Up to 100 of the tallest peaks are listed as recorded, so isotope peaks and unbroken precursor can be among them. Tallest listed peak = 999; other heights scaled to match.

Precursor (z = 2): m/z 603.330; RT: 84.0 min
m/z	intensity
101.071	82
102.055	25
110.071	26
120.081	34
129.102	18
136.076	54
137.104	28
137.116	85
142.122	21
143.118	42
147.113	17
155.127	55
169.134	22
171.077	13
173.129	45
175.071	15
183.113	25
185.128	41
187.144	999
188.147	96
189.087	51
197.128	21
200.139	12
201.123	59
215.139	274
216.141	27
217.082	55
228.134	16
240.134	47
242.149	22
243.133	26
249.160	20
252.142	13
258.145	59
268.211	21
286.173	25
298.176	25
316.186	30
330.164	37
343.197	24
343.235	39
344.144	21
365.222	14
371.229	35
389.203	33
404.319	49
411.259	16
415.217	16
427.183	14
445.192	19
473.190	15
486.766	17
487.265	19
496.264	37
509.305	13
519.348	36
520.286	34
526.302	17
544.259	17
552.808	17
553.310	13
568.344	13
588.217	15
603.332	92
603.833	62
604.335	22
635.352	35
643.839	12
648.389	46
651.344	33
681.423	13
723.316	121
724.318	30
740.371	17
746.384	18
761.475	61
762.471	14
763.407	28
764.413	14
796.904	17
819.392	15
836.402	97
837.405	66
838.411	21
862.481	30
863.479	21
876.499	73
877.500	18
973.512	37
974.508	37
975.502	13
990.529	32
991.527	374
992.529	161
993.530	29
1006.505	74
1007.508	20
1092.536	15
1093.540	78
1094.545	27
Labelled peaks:
101.071	immonium Q
120.081	immonium F
129.102	y1-H2O
147.113	y1
187.144	a2
188.147	a2 13C
197.128	b2-H2O
200.139	y2-H2O
201.123	y2-NH3
215.139	b2
216.141	b2 13C
228.134	int VQ
243.133	int LQ(+0.98)
316.186	a3
365.222	y3
496.264	y9++
552.808	y10++
553.310	y10++ 13C
603.332	parent++
603.833	parent++ 13C
604.335	parent++ 13C2
635.352	y6
746.384	y7-NH3
763.407	y7
764.413	y7 13C
862.481	y8
863.479	y8 13C
974.508	y9-NH3
991.527	y9
992.529	y9 13C
993.530	y9 13C2
Possible sequences:
  TLQ(+0.98)VQAAQFAK 0.99
Formula: C54H88N14O17
Theoretical neutral mass: 1204.6452 Da
Explained intensity: 54%
Bond coverage: 7 of 10
Protein match: Biogenesis of lysosome-related organelles complex 1 subunit 1 (BLOC1S1, P78537)
Protein positions: 90-100
Protein's organism: Homo sapiens

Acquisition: The sample derives from Homo sapiens. The proteins underwent trypsin digestion. Frag. method: HCD.